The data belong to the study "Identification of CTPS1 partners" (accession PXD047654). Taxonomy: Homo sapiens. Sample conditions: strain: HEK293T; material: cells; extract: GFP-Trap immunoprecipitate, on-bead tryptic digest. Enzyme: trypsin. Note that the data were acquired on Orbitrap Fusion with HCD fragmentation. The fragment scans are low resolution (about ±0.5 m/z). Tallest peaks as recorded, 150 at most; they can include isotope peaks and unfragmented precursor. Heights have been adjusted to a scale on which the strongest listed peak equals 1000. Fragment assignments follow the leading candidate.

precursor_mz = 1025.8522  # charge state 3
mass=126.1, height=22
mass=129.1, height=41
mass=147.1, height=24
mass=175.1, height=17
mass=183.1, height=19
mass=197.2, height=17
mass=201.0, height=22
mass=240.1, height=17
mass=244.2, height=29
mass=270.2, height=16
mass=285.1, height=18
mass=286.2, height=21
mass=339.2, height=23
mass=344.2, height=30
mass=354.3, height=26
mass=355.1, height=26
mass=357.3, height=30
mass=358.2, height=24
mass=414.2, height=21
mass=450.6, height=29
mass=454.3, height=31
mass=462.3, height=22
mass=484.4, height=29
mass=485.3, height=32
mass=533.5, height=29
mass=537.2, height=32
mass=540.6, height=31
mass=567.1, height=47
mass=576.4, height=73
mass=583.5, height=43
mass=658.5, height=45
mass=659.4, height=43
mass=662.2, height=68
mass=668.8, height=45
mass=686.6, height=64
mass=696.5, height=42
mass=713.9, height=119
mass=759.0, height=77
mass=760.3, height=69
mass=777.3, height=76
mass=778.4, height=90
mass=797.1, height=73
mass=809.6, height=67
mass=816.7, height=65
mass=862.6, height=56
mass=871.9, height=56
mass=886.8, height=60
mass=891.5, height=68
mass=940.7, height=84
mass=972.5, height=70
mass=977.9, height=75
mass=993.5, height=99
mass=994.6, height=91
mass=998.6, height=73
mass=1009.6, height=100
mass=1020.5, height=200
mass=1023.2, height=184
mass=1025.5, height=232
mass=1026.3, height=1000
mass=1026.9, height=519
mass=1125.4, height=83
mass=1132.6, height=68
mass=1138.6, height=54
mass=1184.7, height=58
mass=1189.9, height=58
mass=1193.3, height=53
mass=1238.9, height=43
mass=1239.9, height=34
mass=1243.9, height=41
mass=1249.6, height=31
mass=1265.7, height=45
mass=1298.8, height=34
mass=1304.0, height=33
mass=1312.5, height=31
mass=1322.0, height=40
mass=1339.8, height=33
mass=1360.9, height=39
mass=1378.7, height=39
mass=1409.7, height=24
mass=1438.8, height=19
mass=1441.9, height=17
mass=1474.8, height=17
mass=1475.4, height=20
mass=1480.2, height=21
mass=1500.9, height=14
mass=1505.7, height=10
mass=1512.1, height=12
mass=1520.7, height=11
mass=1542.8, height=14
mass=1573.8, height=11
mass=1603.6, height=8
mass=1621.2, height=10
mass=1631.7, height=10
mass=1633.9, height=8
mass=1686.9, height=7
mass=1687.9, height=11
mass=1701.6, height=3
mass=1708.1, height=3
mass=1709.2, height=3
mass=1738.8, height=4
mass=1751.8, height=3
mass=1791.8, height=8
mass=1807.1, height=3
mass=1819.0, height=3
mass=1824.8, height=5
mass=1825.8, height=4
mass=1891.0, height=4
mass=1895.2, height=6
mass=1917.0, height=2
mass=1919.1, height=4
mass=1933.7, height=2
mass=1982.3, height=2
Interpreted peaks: y1-18 at 129.1 | y1 at 147.1 | b2-18 at 240.1 | b3 at 357.3 | b7^2 at 414.2 | b4-17 at 454.3 | y10^2 at 567.1 | y5 at 576.4 | b12^2 at 686.6 | b6-18 at 696.5 | y7 at 778.4 | y14^2 at 809.6 | y8 at 891.5 | b17^2 at 972.5 | y20^2 at 1125.4 | y10 at 1132.6 | y25^2 at 1409.7 | y13-18 at 1500.9 | b15 at 1686.9 | y15-17 at 1687.9 | y16 at 1791.8
Call: KEVNQDILENTSSVEQELQITTGRESK, very high, 99%
Modified residues: none
Molecular formula: C127H215N37O51
Calculated monoisotopic mass: 3074.5368 Da
Explained intensity: 15%
Bond coverage: 12 of 26
Protein: Protein ELYS (AHCTF1, Q8WYP5)
Protein positions: 1816-1842
Protein's organism: Homo sapiens
Residues the ladder does not order: K1-E2, N4-I7, L8-T11, V14-E15, Q16-E17, L18-Q19, G23-S26